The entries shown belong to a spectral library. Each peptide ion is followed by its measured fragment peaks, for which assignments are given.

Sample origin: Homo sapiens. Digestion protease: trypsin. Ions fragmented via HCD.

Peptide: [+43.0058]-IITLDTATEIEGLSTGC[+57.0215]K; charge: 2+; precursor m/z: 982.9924
<136.076, 68>
<145.098, 7>
<147.113, 13> y1
<157.097, 18> b1
<159.092, 8>
<173.091, 7>
<183.148, 7>
<187.144, 8>
<197.129, 9>
<212.103, 16>
<215.140, 17>
<229.094, 13>
<235.109, 7>
<243.134, 12>
<251.605, 7>
<257.126, 8>
<258.145, 10> internal-GLS
<270.182, 28> b2
<300.127, 12>
<310.213, 13>
<311.172, 14>
<318.145, 44>
<336.158, 9>
<337.156, 9>
<353.218, 61> b3-H2O
<364.164, 10> y3
<371.160, 7>
<371.229, 27> b3
<382.208, 8>
<413.207, 10>
<443.254, 10>
<451.187, 10>
<459.222, 9>
<465.213, 26> y4
<466.302, 44> b4-H2O
<511.253, 10>
<552.244, 57> y5
<653.320, 11>
<657.357, 100>
<665.325, 9> y6
<682.374, 12> b6-H2O
<698.391, 8>
<700.391, 12> b6
<714.350, 10>
<722.348, 57> y7
<746.385, 12>
<751.352, 15>
<753.411, 16> b7-H2O
<762.741, 10>
<763.079, 10>
<776.406, 12>
<779.415, 12>
<794.410, 47>
<798.363, 8>
<843.432, 16>
<849.450, 10>
<851.393, 44> y8
<869.463, 10>
<898.455, 10>
<898.700, 12>
<898.950, 14>
<899.210, 15>
<927.958, 10>
<930.472, 16>
<931.468, 35>
<941.973, 9>
<945.224, 14>
<962.476, 10>
<964.476, 61> y9
<1093.518, 15> y10
<1116.543, 9>
<1128.059, 11>
<1130.586, 9>
<1176.561, 11> y11-H2O
<1182.079, 12>
<1183.057, 15>
<1194.563, 79> y11
<1197.629, 50>
<1197.961, 64>
<1198.289, 70>
<1198.572, 65>
<1198.903, 12>
<1236.616, 28>
<1247.622, 12>
<1259.627, 29>
<1259.971, 15>
<1260.299, 26>
<1260.601, 11>
<1265.590, 27> y12
<1276.652, 14>
<1305.613, 17>
<1306.636, 17>
<1331.655, 15>
<1366.651, 46> y13
<1367.675, 15>
<1399.700, 29>
<1468.722, 14>
<1481.672, 54> y14
<1482.694, 31>
<1594.768, 15> y15
Assignment confidence: 99%

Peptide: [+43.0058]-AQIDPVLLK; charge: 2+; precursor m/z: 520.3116
<72.081, 6> immonium V
<74.061, 1>
<84.045, 20> immonium Q-NH3
<84.081, 6> immonium K-NH3
<86.097, 16> immonium L/I
<87.056, 13> a1
<88.040, 2> immonium D
<89.071, 24>
<89.076, 1>
<101.071, 49> immonium Q
<110.072, 1>
<115.050, 33> b1
<120.081, 9>
<129.066, 3>
<129.102, 10> y1-H2O
<130.086, 8> y1-NH3
<132.077, 15>
<147.113, 22> y1
<157.097, 1>
<159.113, 7>
<166.050, 3>
<169.134, 8> internal-PV-CO
<170.092, 3>
<172.108, 4>
<181.061, 1>
<183.076, 18>
<185.093, 1>
<187.108, 3>
<196.144, 2>
<197.128, 20> internal-PV
<198.088, 3>
<200.103, 58>
<201.123, 1> internal-ID-CO
<214.154, 5>
<215.114, 10> a2
<225.123, 4>
<226.082, 11> b2-NH3
<229.118, 2> internal-ID
<242.187, 2> y2-H2O
<243.109, 46> b2
<258.145, 3>
<260.197, 19> y2
<285.205, 7> y5++
<291.684, 2>
<294.145, 9>
<310.212, 20> internal-PVL
<311.171, 2>
<312.155, 14> internal-DPV
<313.190, 1>
<322.139, 1>
<326.171, 3> internal-IDP
<339.166, 5> b3-NH3
<340.151, 3>
<342.717, 4> y6++
<356.192, 3> b3
<357.182, 1>
<373.281, 24> y3
<395.302, 5>
<397.245, 3>
<423.297, 10> internal-PVLL
<425.239, 21> internal-IDPV
<428.212, 2>
<437.203, 2>
<454.283, 23> y8-H2O++
<472.349, 5> y4
<481.784, 1>
<482.280, 1>
<485.309, 3>
<508.276, 2>
<510.331, 2>
<517.301, 1>
<535.287, 1>
<536.269, 4>
<538.324, 20>
<551.392, 1>
<569.402, 100> y5
<573.350, 2>
<582.364, 6>
<648.372, 3>
<649.365, 3>
<651.403, 7>
<654.876, 3>
<666.418, 1> y6-H2O
<684.429, 49> y6
<797.513, 42> y7
<908.542, 6> y8-NH3
<925.562, 1>
Assignment confidence: 99%

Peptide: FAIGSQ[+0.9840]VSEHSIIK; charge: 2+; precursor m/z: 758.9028
<120.081, 28> immonium F
<127.087, 2>
<129.103, 5> y1-H2O
<130.087, 5> y1-NH3
<136.077, 2>
<145.062, 1> internal-GS
<147.113, 19> y1
<147.122, 1>
<157.134, 4>
<166.063, 2>
<167.550, 2>
<171.113, 3> internal-IG
<173.129, 10> internal-SI-CO
<175.120, 10>
<183.113, 2> internal-SI-H2O
<184.819, 2>
<191.118, 31> a2
<191.131, 2>
<201.123, 3> internal-SI
<216.099, 4>
<217.081, 3> internal-SQ[+0.9840]
<219.112, 59> b2
<231.822, 2>
<242.187, 2> y2-H2O
<244.167, 2>
<260.198, 11> y2
<265.990, 2>
<287.177, 3>
<299.063, 4>
<313.189, 11>
<315.204, 15>
<332.196, 4> b3
<359.028, 4>
<363.167, 2>
<369.178, 3>
<389.220, 4> b4
<417.221, 3>
<429.136, 5>
<460.315, 9> y4
<512.287, 3>
<521.284, 4> y9++
<536.112, 3>
<536.249, 3>
<543.720, 3>
<543.803, 4>
<552.997, 3>
<556.256, 3>
<564.799, 13> y10++
<593.310, 28> y11++
<597.371, 16> y5
<605.299, 3> b6
<610.757, 3>
<640.856, 9> y12-H2O++
<649.353, 3>
<649.851, 52> y12++
<651.286, 3>
<653.324, 3>
<667.347, 4>
<673.278, 4>
<684.948, 3>
<685.371, 12> y13++
<686.355, 3> b7-H2O
<689.387, 4>
<694.614, 4>
<700.302, 3>
<715.431, 10>
<726.298, 4>
<726.412, 9> y6
<739.355, 4>
<749.906, 4> p-H2O++
<750.402, 12> p-NH3++
<754.378, 3>
<803.360, 5>
<813.447, 48> y7
<908.408, 9>
<912.513, 28> y8
<926.419, 17>
<927.438, 5>
<1021.493, 4>
<1039.503, 20>
<1040.520, 12>
<1041.547, 17> y9
<1127.601, 3>
<1128.581, 25> y10
<1152.577, 4>
<1167.600, 14> y11-H2O
<1185.607, 100> y11
<1298.702, 22> y12
<1299.689, 16>
<1370.700, 4> b13
Assignment confidence: 99%

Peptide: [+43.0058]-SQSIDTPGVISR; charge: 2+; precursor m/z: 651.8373
<91.906, 12>
<101.071, 27> immonium Q
<102.055, 16>
<105.066, 9>
<110.071, 60>
<113.034, 3>
<115.087, 5>
<117.103, 3>
<120.081, 36>
<126.056, 3>
<129.066, 4>
<129.102, 47>
<130.086, 21>
<133.043, 5>
<136.075, 20>
<143.082, 11>
<147.113, 29>
<155.081, 4>
<157.097, 4>
<159.091, 3>
<169.133, 3>
<173.129, 10>
<174.087, 3>
<175.119, 10> y1
<181.061, 10>
<185.128, 4>
<189.087, 3>
<198.087, 16>
<199.072, 5>
<201.088, 3>
<201.123, 9>
<202.082, 10>
<204.135, 3>
<216.098, 24>
<217.135, 4>
<226.119, 4>
<226.155, 4>
<228.135, 21>
<239.113, 3>
<240.096, 4>
<241.093, 16> b2-H2O
<242.150, 5>
<244.165, 12>
<245.076, 4>
<253.094, 3>
<259.104, 4> b2
<262.150, 4> y2
<285.119, 13>
<303.130, 10>
<310.175, 5>
<328.125, 58> b3-H2O
<346.134, 18> b3
<375.236, 9> y3
<391.235, 10>
<441.210, 12> b4-H2O
<479.229, 3>
<505.277, 4>
<513.267, 4>
<537.270, 4>
<578.316, 3>
<608.339, 4>
<621.314, 4>
<628.295, 3>
<628.379, 50> y6
<633.671, 3>
<646.316, 3>
<653.995, 3>
<662.299, 3>
<684.319, 4>
<722.288, 3>
<729.425, 52> y7
<762.357, 13>
<769.395, 3>
<776.863, 4>
<778.419, 3>
<783.881, 4>
<804.377, 3>
<806.391, 4>
<812.389, 4>
<826.432, 12> y8-H2O
<826.884, 13>
<831.388, 15>
<836.438, 4>
<844.453, 100> y8
<852.418, 5>
<862.397, 15>
<900.467, 3>
<915.476, 25>
<939.521, 5> y9-H2O
<944.470, 9>
<957.543, 20> y9
<958.531, 10>
<959.515, 4>
<992.529, 5>
<999.523, 4>
<1026.544, 5>
<1031.498, 13>
<1044.574, 36> y10
<1098.508, 3>
<1155.577, 3>
Assignment confidence: 99%